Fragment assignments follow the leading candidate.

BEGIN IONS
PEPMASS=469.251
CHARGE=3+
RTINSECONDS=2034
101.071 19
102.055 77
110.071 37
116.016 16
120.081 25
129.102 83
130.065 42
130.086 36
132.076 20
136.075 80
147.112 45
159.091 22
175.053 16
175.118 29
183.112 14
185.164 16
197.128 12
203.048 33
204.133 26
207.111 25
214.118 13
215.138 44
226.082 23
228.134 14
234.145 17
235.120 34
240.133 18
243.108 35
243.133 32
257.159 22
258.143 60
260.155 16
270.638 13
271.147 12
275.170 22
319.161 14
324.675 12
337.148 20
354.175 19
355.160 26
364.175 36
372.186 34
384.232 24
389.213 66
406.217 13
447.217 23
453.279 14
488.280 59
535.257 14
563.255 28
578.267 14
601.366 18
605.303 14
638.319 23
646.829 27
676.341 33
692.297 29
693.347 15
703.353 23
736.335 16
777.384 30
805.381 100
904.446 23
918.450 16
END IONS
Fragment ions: {"y1+ +K": 147.112, "y2+ +Q": 275.170, "y3+ +N": 389.213, "y4+ +V": 488.280, "y5+ +L": 601.366, "y10++": 646.829, "b2+ +LN": 228.134, "b3+ +R": 384.232, "b5+ +YE": 676.341, "b6+ +E": 805.381, "y1-H2O+": 129.102, "y1-NH3+": 130.086, "y2-H2O+": 257.159, "y2-NH3+": 258.143, "y3-NH3+": 372.186, "y10-NH3++": 638.319, "a6+": 777.384, "int NRYE": 563.255, "Q immonium": 101.071, "E immonium": 102.055, "Y immonium": 136.075}
Shortlist:
1) LNRYEELVNQK [99%]
Share of listed intensity explained: 49% | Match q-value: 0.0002 | Species: Nitrospira moscoviensis | Precursor neutral mass: 1404.731 Da

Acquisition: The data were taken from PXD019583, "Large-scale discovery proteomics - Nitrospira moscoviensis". organism=Nitrospira moscoviensis. The sample: run type: fraction series; strain: M-1; genome: NZ_CP011801.1; material: cells; medium: NOB mineral salts medium with nitrite; setting: membrane bioreactor, steady state; extract: soluble protein fraction, high pH reversed-phase fractionated; fraction: high pH fraction 3. The peptides result from digestion with trypsin. The measurements were made on Q Exactive.